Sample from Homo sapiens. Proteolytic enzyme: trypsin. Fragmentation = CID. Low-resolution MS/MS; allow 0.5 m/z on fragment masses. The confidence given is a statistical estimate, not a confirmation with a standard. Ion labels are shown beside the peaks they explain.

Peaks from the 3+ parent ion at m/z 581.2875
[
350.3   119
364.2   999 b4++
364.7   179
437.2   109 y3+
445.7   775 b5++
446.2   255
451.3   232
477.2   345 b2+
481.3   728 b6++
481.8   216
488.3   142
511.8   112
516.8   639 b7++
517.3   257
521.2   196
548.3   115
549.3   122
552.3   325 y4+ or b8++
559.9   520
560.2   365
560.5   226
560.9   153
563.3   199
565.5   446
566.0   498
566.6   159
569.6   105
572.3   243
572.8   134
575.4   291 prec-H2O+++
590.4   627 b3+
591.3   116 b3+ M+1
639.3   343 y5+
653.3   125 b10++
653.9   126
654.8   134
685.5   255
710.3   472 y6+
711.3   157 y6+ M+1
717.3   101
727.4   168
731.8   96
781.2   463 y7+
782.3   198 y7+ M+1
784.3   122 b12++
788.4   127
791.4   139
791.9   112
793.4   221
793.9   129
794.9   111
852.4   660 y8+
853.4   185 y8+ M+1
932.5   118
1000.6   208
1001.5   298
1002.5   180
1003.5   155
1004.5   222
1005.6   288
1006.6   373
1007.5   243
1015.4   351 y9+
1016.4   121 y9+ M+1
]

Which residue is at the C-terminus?
Arginine, written R.

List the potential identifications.
[TMTpro]-TALHYAAASDM[Oxidation]DR - confident

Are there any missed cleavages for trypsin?
It has none.

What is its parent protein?
Serine/threonine-protein phosphatase 6 regulatory ankyrin repeat subunit B (ANKRD44, Q8N8A2), residues 473 to 485.

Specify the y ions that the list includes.
y3, y5, y6, y7, y8 and y9.

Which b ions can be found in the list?
b2, b3, b4, b5, b6, b7, b10 and b12.